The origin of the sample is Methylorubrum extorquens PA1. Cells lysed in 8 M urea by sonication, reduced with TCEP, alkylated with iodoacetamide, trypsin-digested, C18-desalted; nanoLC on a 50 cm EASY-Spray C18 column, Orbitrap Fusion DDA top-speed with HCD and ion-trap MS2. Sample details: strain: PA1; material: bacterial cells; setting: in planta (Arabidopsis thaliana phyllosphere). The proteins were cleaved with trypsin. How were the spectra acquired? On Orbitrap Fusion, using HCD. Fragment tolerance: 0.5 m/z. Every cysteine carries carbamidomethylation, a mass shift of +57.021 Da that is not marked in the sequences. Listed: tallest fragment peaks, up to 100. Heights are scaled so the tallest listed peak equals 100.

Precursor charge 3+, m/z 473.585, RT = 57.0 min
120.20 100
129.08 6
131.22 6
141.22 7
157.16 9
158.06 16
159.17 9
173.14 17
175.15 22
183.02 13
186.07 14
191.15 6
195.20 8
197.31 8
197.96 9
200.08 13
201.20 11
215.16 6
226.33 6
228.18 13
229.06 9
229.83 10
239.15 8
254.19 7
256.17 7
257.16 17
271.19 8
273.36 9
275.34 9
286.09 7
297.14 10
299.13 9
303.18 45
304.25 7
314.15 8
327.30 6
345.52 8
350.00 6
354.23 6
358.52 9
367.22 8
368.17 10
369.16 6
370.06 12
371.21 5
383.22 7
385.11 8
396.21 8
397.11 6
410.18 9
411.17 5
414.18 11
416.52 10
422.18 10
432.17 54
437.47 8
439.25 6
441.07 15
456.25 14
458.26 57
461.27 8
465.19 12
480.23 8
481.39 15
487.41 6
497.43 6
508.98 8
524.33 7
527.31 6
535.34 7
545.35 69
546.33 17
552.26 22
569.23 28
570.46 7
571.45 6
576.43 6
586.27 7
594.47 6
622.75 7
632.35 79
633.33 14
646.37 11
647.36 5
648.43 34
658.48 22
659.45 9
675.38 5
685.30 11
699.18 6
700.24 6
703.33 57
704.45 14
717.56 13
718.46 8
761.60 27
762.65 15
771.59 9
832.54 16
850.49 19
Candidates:
* AQNAALFASIEQR, probability 99%
Chemical formula: C61H99N19O20
Calculated mass: 1417.7314 Da
Intensity explained: 45%
Bond coverage: 11 of 12
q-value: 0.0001
Observed mass: 1417.733 Da
Ion assignments:
120.20	F immonium
157.16	y1-H2O
175.15	y1
200.08	b2
273.36	y4^2+
297.14	b3-NH3
303.18	y2
314.15	b3
367.22	b4-H2O
368.17	b4-NH3
385.11	b4
414.18	y3-H2O
432.17	y3
439.25	b5-NH3
456.25	b5
527.31	y4-H2O
545.35	y4
546.33	y4 iso1
569.23	b6
632.35	y5
633.33	y5 iso1
703.33	y6
704.45	y6 iso1
850.49	y7